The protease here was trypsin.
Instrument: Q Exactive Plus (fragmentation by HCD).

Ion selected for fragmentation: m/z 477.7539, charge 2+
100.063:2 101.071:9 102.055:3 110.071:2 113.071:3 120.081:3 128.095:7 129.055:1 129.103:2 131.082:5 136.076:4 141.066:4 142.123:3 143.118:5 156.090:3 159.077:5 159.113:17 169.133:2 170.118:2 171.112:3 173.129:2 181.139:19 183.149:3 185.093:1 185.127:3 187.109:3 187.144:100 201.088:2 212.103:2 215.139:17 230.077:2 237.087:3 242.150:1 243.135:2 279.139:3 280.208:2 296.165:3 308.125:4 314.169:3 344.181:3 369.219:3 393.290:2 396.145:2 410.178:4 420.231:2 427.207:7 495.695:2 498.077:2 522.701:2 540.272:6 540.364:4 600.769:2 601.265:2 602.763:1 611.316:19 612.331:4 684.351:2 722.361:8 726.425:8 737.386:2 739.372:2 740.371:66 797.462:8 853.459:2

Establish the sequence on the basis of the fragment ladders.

Neutral precursor mass: 953.493 Da, from m/z 477.7539 at charge 2+.

From the C-terminus, the y series, with water plus one proton (19.018) as its origin:
y1 181.139: +162.121 = R(+6.02)
y2 296.165: +115.026 = D
y3 427.207: +131.042 = M
y(n) 740.371: +313.164 = unidentified residues
y(n) 853.459: +113.088 = L/I
From: last y ion; to: whole peptide (MH+); difference: 101.04 = T

The b ladder begins at 1.007 (a proton) and is read from the N-terminus:
b2 215.139: +214.132 = perhaps L/I + T (order unknown)
b3 344.181: +129.042 = E

Across the two ladders, b 344.181 to the complement of y 427.207: 184.12 = perhaps A + L/I (order unknown)

Partial sequence: TLE[gap 184.12]MDR(+6.02). I and L are not distinguished.

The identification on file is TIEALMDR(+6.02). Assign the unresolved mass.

AL weighs 184.121, for the gap of 184.12.
The peptide's calculated mass is 953.495 Da.

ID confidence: confident
Marked peaks: 102.055 (imm E) | 181.139 (y1) | 185.127 (int AL) | 187.144 (a2) | 201.088 (int EA) | 215.139 (b2) | 243.135 (int IE) | 279.139 (y2-NH3) | 296.165 (y2) | 314.169 (int IEA) | 344.181 (b3) | 410.178 (y3-NH3) | 427.207 (y3) | 722.361 (y6-H2O) | 740.371 (y6) | 853.459 (y7)